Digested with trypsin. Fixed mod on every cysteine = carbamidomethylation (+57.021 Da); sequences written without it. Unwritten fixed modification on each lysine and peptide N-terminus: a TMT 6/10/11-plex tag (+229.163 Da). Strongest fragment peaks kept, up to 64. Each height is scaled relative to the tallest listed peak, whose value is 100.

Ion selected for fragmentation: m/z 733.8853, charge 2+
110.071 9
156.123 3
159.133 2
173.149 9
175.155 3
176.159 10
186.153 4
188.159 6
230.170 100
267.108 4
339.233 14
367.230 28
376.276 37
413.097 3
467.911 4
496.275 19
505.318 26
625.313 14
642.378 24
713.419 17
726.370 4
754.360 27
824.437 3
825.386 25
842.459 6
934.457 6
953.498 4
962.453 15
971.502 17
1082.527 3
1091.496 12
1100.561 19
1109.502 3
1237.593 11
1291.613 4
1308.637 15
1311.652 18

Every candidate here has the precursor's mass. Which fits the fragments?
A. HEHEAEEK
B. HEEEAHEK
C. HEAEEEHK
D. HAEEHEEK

Answer B: HEEEAHEK. Number of matched b and y ions: 8 for A, 13 for B, 8 for C and 6 for D.

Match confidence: 99%
Peaks accounted for:
ion	m/z
imm(H)	110.071
intact tag	230.170
int. HE	267.108
a1	339.233
b1	367.230
y1	376.276
b2	496.275
y2	505.318
b3	625.313
y3	642.378
y4	713.419
b4	754.360
y5-18	824.437
b5	825.386
y5	842.459
a6	934.457
y6-18	953.498
b6	962.453
y6	971.502
y7-18	1082.527
b7	1091.496